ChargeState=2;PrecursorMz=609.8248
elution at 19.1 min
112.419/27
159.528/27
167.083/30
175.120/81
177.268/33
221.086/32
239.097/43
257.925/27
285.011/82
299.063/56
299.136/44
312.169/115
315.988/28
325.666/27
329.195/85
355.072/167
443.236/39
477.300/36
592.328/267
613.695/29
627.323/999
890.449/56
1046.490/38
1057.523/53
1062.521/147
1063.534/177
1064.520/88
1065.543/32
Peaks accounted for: {"y6": 627.323, "b3": 592.328, "y3-NH3": 312.169, "y3": 329.195, "y1": 175.120, "b6": 890.449, "int(PSN)": 299.136, "y4": 443.236, "b2": 477.300}
Candidate sequences:
1. [+304.2071]-TADPSNPGR | confident
Calculated monoisotopic mass: 1217.6325 Da
Mass error: +2.1 ppm
Explained intensity: 60%
Protein: Spermatogenesis-associated serine-rich protein 2 (Spats2, Q8K1N4)
Protein positions: 461-469
Order not fixed by the main ion series: T1-A2, P4-S5, P7-G8

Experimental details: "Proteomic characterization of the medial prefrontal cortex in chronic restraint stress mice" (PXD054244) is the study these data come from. The sample derives from Mus musculus. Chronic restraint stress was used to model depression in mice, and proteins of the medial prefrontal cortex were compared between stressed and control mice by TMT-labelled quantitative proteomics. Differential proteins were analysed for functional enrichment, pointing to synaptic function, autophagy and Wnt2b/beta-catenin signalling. For digestion, trypsin was used. The instrument was Orbitrap Fusion Lumos.